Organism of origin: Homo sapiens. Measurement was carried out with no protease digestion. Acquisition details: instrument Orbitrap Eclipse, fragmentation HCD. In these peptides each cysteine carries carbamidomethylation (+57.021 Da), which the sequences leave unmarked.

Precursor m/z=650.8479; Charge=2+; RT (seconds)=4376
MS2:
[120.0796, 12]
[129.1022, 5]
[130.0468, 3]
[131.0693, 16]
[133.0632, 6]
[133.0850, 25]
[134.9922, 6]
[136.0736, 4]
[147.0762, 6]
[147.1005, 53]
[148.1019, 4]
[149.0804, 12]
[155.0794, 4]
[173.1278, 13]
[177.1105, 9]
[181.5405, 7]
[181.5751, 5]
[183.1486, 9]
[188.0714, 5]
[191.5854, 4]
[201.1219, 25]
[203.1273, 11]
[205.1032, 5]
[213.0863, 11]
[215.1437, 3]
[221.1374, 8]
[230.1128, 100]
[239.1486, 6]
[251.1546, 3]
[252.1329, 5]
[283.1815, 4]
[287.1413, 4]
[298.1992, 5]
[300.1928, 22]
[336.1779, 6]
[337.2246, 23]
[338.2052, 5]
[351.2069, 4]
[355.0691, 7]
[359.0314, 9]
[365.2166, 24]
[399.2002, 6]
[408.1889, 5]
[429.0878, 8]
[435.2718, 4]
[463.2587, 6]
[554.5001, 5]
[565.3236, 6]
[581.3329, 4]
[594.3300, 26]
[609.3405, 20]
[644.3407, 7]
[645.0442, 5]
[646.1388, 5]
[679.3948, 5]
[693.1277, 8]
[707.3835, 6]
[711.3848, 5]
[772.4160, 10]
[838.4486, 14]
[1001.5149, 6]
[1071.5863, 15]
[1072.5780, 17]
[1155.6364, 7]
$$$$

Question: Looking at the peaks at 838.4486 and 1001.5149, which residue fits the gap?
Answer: The separation is 163.0663, consistent with tyrosine (Y) at residue mass 163.0633.

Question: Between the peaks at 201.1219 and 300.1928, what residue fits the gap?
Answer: Here the gap is 99.0709, a match for valine (V) with its residue mass of 99.0684.

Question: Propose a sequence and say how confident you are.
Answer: SLVYPFPGPIPN
Assignment confidence: firm, 99%

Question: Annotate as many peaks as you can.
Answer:
  133.0632 y1 +N
  230.1128 y2 +P
  594.3300 y6
  838.4486 y8 +PF
  1001.5149 y9 +Y
  201.1219 b2 +SL
  300.1928 b3 +V
  463.2587 b4 +Y
  707.3835 b6 +PF
  1071.5863 b10
  213.0863 y2-NH3
  173.1278 a2
  609.3405 int PFPGPI
  120.0796 immonium F
  136.0736 immonium Y

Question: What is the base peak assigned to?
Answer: The ion observed at m/z 230.1128 is y2. It represents the last 2 residues (PN), charge 1+.

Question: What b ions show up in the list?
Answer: b2, b3, b4, b6 and b10.